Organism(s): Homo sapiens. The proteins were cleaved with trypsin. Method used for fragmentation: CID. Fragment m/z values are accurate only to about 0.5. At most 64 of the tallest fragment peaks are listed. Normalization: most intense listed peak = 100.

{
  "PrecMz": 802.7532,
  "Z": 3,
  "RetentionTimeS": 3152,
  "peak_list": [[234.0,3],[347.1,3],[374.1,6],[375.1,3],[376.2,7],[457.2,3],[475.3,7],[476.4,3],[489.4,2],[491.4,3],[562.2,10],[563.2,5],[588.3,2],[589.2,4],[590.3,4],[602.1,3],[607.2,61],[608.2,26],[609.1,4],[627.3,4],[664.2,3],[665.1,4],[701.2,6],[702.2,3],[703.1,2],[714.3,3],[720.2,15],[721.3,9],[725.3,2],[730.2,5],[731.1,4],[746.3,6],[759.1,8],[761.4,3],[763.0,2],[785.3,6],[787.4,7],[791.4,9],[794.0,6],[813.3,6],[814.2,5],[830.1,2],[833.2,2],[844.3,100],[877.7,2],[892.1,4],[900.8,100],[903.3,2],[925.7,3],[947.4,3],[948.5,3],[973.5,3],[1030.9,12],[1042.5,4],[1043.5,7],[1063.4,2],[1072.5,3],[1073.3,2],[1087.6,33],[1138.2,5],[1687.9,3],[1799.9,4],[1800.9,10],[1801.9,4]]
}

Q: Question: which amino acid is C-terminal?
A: Asparagine, N.

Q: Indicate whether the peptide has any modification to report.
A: Yes. Modification(s): a TMT 6/10/11-plex tag on the N-terminus and carbamidomethylation on C7.

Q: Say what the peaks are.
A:
y2: 234.0
y3: 347.1
y5: 607.2
y6: 720.2
y7: 833.2
y8: 947.4
b4: 627.3
b5: 714.3
b6: 813.3
b7: 973.5
b8: 1072.5
b11^2+: 730.2
b12^2+: 787.4
b13^2+: 844.3
b14: 1799.9
b14^2+: 900.8
b16^2+: 1030.9
y5-18: 589.2
y5 isotope: 608.2
b8 isotope: 1073.3

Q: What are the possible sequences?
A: [TMT6plex]-GQVLSVC[Carbamidomethyl]VEEENIIPYITN
Confidence: confident, 99%
Close rivals: none in contention

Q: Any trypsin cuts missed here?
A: Missed cleavages: none.

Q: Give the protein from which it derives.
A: Clathrin heavy chain 1 (CLTC, Q00610), residues 322 to 340.

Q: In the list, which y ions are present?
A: y2, y3, y5, y6, y7 and y8.

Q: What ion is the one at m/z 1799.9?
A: mz=1799.9; ion=b14; description=the first 14 residues (GQVLSVCVEEENII), charge 1+